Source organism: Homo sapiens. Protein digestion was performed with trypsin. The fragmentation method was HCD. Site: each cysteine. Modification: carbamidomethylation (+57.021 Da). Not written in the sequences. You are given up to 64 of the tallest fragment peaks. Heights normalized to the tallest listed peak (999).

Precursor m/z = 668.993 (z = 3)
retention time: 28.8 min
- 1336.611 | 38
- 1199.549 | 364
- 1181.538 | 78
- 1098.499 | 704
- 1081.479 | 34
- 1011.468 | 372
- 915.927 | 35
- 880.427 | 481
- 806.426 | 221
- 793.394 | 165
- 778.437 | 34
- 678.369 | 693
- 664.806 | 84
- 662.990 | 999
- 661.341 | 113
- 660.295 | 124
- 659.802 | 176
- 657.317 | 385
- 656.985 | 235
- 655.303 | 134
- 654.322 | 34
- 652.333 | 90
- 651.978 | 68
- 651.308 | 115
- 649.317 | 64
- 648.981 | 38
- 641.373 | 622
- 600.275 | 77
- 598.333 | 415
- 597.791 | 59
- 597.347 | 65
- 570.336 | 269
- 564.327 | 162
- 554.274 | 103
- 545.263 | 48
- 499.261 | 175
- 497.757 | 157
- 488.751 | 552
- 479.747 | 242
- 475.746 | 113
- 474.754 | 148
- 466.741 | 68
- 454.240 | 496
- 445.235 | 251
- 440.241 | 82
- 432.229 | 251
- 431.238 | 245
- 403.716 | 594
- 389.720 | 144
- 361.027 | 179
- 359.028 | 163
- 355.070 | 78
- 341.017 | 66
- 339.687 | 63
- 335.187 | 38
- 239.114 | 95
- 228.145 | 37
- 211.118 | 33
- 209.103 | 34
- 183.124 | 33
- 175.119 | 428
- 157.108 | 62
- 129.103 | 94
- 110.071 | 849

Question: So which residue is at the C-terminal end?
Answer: Residue: arginine (R).

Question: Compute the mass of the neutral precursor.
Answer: A neutral mass of 2003.957 Da follows from (m/z − 1.00728) × 3.

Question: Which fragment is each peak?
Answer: {"175.119": "y1", "564.327": "y5", "678.369": "y6", "339.687": "y6^2", "793.394": "y7", "880.427": "y8", "1011.468": "y9", "1098.499": "y10", "1199.549": "y11", "600.275": "y11^2", "1336.611": "y12", "228.145": "b2", "499.261": "b5", "598.333": "b6", "335.187": "b7^2", "806.426": "b8", "403.716": "b8^2", "454.240": "b9^2", "497.757": "b10^2", "915.927": "b18^2", "157.108": "y1-18", "661.341": "y6-17", "1081.479": "y10-17", "1181.538": "y11-18", "659.802": "y12-18^2", "660.295": "y12-17^2", "211.118": "b2-17", "445.235": "b9-18^2", "488.751": "b10-18^2", "554.274": "b11-18^2", "597.791": "b12-18^2", "655.303": "b13-18^2", "570.336": "a6", "662.990": "prec-18^3", "209.103": "int. AH", "239.114": "int. HT", "110.071": "H immonium"}

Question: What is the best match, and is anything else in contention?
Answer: RAPSSVAHTSMSDNGGFKR, probability 99%

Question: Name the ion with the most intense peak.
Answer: That's prec-18^3 at m/z 662.990, in other words the whole peptide after loss of water.

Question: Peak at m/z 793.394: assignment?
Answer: The signal at m/z 793.394 corresponds to y7, namely the last 7 residues (DNGGFKR), charge 1+.